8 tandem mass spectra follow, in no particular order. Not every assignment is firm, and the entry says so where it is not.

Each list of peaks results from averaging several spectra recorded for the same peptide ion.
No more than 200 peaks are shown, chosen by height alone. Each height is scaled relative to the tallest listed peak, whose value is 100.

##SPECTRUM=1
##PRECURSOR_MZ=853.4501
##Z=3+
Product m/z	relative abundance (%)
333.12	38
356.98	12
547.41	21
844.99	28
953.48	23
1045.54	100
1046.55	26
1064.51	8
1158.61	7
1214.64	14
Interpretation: SMNVPTVNLGM[Oxidation]ALGLPAVTETWIK, about even; or SM[Oxidation]NVPTVNLGMALGLPAVTETWIK, less likely
Same sequence; the site is what is uncertain.
Annotated peaks (first sequence): 333.12 b3; 547.41 y4; 1064.51 y20++; 1214.64 y11

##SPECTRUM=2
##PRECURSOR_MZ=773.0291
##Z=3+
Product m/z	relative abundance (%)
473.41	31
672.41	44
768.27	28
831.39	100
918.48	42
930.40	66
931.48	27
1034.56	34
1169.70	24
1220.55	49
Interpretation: VPYIAQVM[Oxidation]N[Deamidated]DAPAVASTDYM[Oxidation]K, highly likely
Calculated monoisotopic mass: 2316.0654 Da
Source protein: Pyruvate dehydrogenase E1 component (aceE, P0AFG8)
Species: Escherichia coli
Annotated peaks: 473.41 b4; 672.41 b6; 831.39 y7; 918.48 b8; 930.40 y8; 931.48 y8 iso1; 1169.70 y11

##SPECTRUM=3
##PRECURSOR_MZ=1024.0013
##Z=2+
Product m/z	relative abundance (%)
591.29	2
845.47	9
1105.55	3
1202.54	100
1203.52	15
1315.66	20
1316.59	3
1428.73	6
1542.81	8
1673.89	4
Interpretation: YPLMNLIPTDWQEEAAR, highly likely
Calculated monoisotopic mass: 2045.9881 Da
Source protein: Cellulose synthase operon protein C (bcsC, P37650)
Species: Escherichia coli
Annotated peaks: 591.29 a5; 845.47 b7; 1105.55 y9; 1202.54 y10; 1203.52 y10 iso1; 1315.66 y11; 1316.59 y11 iso1; 1428.73 y12; 1542.81 y13; 1673.89 y14

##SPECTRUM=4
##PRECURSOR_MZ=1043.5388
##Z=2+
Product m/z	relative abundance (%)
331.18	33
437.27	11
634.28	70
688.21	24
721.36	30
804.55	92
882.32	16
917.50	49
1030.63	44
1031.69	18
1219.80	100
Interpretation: YSQDNLFSTLLGLTGVETK, highly likely
Calculated monoisotopic mass: 2085.0630 Da
Source protein: Phosphoethanolamine transferase EptA (eptA, P30845)
Species: Escherichia coli
Annotated peaks: 634.28 y6; 721.36 b6; 804.55 y8; 917.50 y9; 1030.63 y10; 1031.69 y10 iso1

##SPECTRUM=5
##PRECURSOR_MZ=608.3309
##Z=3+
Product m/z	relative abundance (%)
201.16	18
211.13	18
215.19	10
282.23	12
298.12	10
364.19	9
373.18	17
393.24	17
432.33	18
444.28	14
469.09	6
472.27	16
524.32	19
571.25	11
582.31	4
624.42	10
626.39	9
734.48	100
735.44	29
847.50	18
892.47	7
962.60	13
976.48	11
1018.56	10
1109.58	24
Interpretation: VGDTVIEFDLPLL[Label:13C(6)]EEK, highly likely
Calculated monoisotopic mass: 1821.9707 Da
Source protein: PTS system glucose-specific EIIA component (crr, P69783)
Species: Escherichia coli
Annotated peaks: 373.18 b4; 444.28 a5; 472.27 b5; 524.32 y4; 734.48 y6; 735.44 y6 iso1; 847.50 y7; 962.60 y8; 976.48 b9; 1109.58 y9

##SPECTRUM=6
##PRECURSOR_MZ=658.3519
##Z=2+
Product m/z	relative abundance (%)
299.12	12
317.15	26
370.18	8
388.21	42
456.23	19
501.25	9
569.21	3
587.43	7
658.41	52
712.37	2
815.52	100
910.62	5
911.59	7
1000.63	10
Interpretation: SN[Deamidated]NALQTIINAR, about even; or SNN[Deamidated]ALQTIINAR, about even
Same sequence; the site is what is uncertain.
Source protein: Cytosine deaminase (codA, P25524)
Species: Escherichia coli
Annotated peaks (first sequence): 299.12 b3-H2O; 317.15 b3; 370.18 b4-H2O; 388.21 b4; 501.25 b5; 569.21 y5-NH3; 712.37 b7-H2O; 815.52 y7; 910.62 y8-H2O; 911.59 y8-NH3

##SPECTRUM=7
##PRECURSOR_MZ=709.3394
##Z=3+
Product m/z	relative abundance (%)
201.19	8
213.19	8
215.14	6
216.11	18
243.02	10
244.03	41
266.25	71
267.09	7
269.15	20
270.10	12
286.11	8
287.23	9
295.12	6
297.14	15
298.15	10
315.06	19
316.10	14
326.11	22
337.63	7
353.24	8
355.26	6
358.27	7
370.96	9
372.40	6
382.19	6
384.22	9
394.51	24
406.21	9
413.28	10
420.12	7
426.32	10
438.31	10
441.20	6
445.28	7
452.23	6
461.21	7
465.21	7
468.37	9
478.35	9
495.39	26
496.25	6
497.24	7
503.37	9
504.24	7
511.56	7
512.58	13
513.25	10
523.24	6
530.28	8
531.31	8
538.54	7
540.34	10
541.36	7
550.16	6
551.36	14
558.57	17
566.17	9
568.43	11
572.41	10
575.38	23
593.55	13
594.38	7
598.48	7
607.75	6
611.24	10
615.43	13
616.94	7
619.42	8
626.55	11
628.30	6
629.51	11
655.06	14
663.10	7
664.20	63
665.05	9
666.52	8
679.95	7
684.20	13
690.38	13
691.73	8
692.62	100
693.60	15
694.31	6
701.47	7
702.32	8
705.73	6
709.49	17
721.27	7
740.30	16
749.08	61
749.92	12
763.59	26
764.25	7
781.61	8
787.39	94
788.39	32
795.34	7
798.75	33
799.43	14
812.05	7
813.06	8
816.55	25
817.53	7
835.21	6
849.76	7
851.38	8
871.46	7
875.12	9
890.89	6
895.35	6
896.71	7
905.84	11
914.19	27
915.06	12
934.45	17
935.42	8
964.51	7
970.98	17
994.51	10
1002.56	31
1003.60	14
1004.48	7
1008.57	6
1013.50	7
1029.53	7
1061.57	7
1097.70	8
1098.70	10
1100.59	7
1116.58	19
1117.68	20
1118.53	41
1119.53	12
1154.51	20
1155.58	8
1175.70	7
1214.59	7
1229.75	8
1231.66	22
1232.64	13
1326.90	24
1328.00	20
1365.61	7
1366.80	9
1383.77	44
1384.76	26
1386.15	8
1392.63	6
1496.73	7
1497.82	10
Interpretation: SVTLAENEQGYFPDAVTER, highly likely
Calculated monoisotopic mass: 2124.9964 Da
Source protein: Sugar fermentation stimulation protein A (sfsA, P0A823)
Species: Escherichia coli
Annotated peaks: 286.11 y2-H2O; 575.38 y5; 690.38 y6; 763.59 y13++; 787.39 y7; 788.39 y7 iso1; 812.05 b15++; 934.45 y8; 935.42 y8 iso1; 1029.53 b10; 1097.70 y9; 1154.51 y10; 1155.58 y10 iso1

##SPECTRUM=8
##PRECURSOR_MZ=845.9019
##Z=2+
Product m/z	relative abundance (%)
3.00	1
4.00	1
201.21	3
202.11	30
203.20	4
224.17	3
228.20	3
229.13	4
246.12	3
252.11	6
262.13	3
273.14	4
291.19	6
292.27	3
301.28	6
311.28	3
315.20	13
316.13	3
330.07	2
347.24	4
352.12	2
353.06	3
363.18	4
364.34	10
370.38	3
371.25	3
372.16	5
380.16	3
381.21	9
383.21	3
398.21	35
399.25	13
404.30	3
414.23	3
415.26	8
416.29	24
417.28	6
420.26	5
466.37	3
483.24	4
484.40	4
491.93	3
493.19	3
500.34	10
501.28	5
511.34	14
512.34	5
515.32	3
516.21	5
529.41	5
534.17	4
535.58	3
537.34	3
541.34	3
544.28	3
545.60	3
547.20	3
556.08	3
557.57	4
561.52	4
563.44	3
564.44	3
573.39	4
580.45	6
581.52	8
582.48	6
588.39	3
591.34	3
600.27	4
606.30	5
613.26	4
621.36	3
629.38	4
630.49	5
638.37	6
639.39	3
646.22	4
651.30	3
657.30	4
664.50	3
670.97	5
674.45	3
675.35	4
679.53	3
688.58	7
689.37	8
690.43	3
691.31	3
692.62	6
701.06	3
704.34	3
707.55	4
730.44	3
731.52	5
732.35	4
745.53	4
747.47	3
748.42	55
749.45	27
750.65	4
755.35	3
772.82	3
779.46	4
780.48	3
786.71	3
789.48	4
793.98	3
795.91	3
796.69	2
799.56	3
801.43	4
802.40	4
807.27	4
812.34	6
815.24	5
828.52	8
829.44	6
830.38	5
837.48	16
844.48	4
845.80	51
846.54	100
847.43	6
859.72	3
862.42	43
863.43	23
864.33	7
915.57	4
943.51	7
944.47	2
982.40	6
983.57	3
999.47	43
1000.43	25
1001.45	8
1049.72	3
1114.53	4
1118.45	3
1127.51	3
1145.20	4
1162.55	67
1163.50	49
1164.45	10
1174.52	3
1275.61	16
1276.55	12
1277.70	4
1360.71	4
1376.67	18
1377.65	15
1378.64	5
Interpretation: SNITIYHNPAC[Carbamidomethyl]GTSR, almost certain
Calculated monoisotopic mass: 1689.7893 Da
Annotated peaks: 202.11 b2; 262.13 y2; 315.20 b3; 363.18 y3; 398.21 b4-H2O; 415.26 b7++; 416.29 b4; 417.28 b4 iso1; 420.26 y4; 500.34 y9++; 511.34 b5-H2O; 529.41 b5; 580.45 y5; 638.37 y11++; 651.30 y6; 664.50 a6; 674.45 b6-H2O; 675.35 b6-NH3; 730.44 y7-H2O; 748.42 y7; 749.45 y7 iso1; 801.43 a7; 812.34 b7-NH3; 862.42 y8; 863.43 y8 iso1; 943.51 b8; 944.47 b8 iso1; 982.40 y9-NH3; 983.57 y9-NH3 iso1; 999.47 y9; 1000.43 y9 iso1; 1162.55 y10; 1163.50 y10 iso1; 1275.61 y11; 1276.55 y11 iso1; 1376.67 y12; 1377.65 y12 iso1

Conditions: The sample was prepared from Escherichia coli. Precursor fragmentation: HCD. MS2 resolution: low (0.5 m/z tolerance).